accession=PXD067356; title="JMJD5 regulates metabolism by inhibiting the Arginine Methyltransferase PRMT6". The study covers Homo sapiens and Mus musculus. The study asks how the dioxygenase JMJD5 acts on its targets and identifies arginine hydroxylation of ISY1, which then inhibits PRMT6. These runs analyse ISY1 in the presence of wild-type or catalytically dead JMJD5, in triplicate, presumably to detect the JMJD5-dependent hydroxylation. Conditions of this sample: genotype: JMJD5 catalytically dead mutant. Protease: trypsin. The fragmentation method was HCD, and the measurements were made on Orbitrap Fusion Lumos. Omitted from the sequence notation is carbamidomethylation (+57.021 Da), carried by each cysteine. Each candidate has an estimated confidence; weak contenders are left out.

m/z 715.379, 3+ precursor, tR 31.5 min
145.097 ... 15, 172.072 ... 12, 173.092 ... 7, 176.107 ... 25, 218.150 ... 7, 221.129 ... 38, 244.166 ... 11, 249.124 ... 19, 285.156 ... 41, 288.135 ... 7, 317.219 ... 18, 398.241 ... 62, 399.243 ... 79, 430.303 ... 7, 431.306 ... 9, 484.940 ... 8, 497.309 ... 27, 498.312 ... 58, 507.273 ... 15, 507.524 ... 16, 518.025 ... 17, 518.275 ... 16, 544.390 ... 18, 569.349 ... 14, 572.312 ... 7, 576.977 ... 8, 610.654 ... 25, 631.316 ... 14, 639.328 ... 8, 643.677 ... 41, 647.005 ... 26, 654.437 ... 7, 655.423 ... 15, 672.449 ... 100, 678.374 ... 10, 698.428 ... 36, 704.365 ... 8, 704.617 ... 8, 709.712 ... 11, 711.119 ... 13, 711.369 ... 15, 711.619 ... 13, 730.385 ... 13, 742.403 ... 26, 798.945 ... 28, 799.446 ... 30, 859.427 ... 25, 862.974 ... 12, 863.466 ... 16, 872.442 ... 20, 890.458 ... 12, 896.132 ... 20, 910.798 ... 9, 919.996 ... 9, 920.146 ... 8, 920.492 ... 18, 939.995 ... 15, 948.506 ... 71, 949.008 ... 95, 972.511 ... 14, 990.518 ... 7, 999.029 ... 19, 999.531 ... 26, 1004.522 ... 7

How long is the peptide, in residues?
18 residues long.

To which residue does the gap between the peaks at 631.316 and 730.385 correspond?
Delta = 99.069; match: valine (V) (residue mass 99.068).

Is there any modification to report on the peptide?
No modifications to list.

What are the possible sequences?
1. FTGNQIQNRIIEVNQNQK (0.99)

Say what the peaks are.
221.129 is a2 | 249.124 is b2 | 288.135 is b3-H2O | 631.316 is y5 | 678.374 is y11(2+) | 730.385 is y6 | 742.403 is y12(2+) | 798.945 is y13(2+) | 799.446 is y13(2+)+i | 859.427 is y7 | 862.974 is y14(2+) | 919.996 is y15(2+) | 920.492 is y15(2+)+i | 939.995 is y16-NH3(2+) | 948.506 is y16(2+) | 949.008 is y16(2+)+i | 972.511 is y8 | 999.029 is y17(2+) | 999.531 is y17(2+)+i